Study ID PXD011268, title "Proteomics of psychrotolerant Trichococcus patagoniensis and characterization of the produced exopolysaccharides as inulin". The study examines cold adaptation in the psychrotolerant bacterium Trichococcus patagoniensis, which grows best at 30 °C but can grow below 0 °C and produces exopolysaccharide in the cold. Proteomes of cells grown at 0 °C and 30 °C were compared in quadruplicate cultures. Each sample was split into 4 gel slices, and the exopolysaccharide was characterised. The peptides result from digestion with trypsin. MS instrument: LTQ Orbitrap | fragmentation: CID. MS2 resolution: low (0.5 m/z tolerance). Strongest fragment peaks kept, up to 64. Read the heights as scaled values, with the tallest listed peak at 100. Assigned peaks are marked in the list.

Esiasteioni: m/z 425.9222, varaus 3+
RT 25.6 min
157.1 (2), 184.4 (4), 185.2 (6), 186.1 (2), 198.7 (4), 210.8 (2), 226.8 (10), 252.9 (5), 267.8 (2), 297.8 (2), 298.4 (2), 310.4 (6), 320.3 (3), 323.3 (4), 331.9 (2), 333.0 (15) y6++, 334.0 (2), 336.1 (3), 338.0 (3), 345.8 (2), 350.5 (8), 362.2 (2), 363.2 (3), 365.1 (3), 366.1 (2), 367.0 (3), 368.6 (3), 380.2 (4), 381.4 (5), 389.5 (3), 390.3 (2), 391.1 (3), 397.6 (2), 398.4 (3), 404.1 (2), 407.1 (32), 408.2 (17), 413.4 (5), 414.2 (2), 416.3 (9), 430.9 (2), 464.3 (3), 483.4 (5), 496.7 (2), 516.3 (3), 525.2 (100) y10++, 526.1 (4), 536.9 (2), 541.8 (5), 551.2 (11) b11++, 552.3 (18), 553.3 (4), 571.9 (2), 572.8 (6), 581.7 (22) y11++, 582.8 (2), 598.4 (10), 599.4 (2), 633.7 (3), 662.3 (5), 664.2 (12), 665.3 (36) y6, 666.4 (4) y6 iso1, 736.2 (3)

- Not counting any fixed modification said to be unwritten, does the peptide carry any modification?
  Yes, the peptide bears oxidation on M10.

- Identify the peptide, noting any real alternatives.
  1) ILGTLIGTGM(ox)KR - probable, 95%

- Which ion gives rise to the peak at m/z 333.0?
  m/z 333.0 is identified as y6++, representing the last 6 residues (GTGMKR), charge 2+.

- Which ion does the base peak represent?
  The ion observed at m/z 525.2 is y10++. It represents the last 10 residues (GTLIGTGMKR), charge 2+.